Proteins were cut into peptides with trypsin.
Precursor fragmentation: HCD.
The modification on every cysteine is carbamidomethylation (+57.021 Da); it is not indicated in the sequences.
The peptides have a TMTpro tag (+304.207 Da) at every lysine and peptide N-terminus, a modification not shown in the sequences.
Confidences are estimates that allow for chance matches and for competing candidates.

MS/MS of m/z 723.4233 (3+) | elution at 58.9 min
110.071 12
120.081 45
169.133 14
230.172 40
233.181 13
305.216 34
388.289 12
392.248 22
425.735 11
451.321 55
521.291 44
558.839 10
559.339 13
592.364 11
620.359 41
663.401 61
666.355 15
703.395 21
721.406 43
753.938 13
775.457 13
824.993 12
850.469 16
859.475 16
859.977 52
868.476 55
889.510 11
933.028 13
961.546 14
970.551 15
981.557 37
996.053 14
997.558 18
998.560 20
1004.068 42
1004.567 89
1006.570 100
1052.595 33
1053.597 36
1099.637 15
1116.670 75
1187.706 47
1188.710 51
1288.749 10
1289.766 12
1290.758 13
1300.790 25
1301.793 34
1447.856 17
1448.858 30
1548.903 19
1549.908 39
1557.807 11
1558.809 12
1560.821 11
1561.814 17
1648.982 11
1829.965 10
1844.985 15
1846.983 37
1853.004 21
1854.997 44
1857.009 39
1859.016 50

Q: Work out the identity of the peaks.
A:
y1	451.321
y3	663.401
y7	1116.670
y7^2	558.839
y8	1187.706
y9	1300.790
y10	1447.856
y11	1548.903
b1	392.248
b2	521.291
b3	620.359
b4	721.406
b5	868.476
b6	981.557
b7	1052.595
b13^2	859.475
y7-NH3	1099.637
b4-H2O	703.395
b5-H2O	850.469
a3	592.364
int PVTRPD	666.355
imm F	120.081
intact tag	305.216
y7^2 iso1	559.339
b7 iso1	1053.597
y8 iso1	1188.710
y9 iso1	1301.793

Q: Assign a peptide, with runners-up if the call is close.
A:
- SEVTFLAPVTRPDK (near certain)